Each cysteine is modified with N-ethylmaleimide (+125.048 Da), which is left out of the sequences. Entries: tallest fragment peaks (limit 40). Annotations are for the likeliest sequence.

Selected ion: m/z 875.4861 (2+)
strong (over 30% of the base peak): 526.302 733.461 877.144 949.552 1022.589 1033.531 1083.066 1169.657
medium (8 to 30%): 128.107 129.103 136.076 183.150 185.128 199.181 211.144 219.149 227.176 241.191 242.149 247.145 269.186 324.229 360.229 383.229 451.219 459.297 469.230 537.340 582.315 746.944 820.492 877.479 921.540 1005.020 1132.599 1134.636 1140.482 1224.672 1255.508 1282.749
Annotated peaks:
* 185.128 = y1
* 526.302 = y4
* 949.552 = y8
* 1134.636 = y10
* 227.176 = b2
* 1224.672 = b11
* 199.181 = a2
Putative peptide: ILLEM(ox)NAPVNIPPFR(+10) [leaning]
Neutral mass: 1748.958 Da

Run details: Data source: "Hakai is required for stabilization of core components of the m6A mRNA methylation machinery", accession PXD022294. The material is from Drosophila melanogaster. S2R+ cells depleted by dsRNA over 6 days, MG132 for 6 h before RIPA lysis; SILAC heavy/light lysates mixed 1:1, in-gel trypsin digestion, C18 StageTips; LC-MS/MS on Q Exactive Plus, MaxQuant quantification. The sample: strain: S2R+; material: cells; silac mix: Hakai knockdown (heavy) vs lacZ control knockdown (light), forward. The proteins had been digested by trypsin. Note that the data were acquired on Q Exactive Plus with HCD fragmentation.